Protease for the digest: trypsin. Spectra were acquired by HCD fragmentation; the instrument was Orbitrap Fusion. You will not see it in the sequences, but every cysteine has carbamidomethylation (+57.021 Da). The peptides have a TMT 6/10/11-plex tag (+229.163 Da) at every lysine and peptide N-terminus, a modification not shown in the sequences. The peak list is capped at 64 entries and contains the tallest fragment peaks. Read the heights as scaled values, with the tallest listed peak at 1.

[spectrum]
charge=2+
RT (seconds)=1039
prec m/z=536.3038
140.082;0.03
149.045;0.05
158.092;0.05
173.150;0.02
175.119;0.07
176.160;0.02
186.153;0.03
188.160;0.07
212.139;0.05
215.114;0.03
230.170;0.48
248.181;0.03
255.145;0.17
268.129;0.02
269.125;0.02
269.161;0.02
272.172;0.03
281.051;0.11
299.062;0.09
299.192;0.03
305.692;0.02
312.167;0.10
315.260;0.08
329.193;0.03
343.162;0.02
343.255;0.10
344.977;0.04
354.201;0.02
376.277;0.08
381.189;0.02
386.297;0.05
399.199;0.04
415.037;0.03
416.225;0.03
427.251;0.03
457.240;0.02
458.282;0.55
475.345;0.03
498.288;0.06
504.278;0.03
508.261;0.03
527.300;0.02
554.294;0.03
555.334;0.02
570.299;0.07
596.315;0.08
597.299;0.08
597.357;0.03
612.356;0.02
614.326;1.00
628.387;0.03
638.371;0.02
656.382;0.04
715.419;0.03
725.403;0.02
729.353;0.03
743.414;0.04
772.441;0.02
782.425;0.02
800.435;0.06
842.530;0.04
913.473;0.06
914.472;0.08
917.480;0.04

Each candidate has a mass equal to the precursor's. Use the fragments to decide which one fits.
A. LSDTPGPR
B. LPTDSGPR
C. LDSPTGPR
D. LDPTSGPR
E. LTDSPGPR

It is D, LDPTSGPR. In terms of matched b and y ions, the counts are 8 for A, 9 for B, 10 for C, 12 for D and 7 for E.

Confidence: 0.99
Peak annotations: y1-NH3 at 158.092 | y1 at 175.119 | cleaved tag at 230.170 | y2-NH3 at 255.145 | y2 at 272.172 | y3-NH3 at 312.167 | a1 at 315.260 | y3 at 329.193 | internal-PTSG at 343.162 | b1 at 343.255 | y4-NH3 at 399.199 | y4 at 416.225 | b2 at 458.282 | parent-H2O^2 at 527.300 | b3 at 555.334 | y6-H2O at 596.315 | y6-NH3 at 597.299 | y6 at 614.326 | a4 at 628.387 | b4-H2O at 638.371 | b4 at 656.382 | a5 at 715.419 | b5-H2O at 725.403 | y7 at 729.353 | b5 at 743.414 | a6 at 772.441 | b6-H2O at 782.425 | b6 at 800.435